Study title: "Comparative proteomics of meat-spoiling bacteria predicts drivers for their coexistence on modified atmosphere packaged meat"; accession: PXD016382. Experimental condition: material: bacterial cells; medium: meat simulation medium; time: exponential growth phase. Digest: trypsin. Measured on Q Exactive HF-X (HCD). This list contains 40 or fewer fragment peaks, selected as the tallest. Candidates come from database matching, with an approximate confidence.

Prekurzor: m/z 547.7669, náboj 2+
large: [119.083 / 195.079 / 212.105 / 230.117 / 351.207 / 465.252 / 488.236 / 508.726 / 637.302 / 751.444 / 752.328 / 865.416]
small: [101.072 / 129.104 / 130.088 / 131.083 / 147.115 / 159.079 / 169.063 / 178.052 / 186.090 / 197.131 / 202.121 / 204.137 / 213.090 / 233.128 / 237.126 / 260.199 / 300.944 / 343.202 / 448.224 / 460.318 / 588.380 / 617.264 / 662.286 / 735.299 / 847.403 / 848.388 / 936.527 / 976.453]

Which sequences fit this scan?
TQIDGDNFGK
Certainty: 99%

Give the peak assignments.
b_2 230.117 | y_8 865.416 | y_7 752.328 | y_6 637.302 | y_4 465.252 | y_9-H2O++ 488.236 | y_3 351.207 | b_2-H2O 212.105 | y_9-NH3 976.453 | y_1 147.115 | y_2 204.137 | a_2 202.121 | y_1-H2O 129.104 | imm. Q 101.072 | y_1-NH3 130.088 | y_8-NH3 848.388 | b_2-NH3 213.090 | y_7-NH3 735.299 | y_4-NH3 448.224 | b_3 343.202 | y_8-H2O 847.403

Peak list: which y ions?
y1, y2, y3, y4, y6, y7 and y8.

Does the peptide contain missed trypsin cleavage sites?
No missed sites.

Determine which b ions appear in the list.
b2 and b3.

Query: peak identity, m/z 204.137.
m/z 204.137 is y_2: the last 2 residues (GK), charge 1+.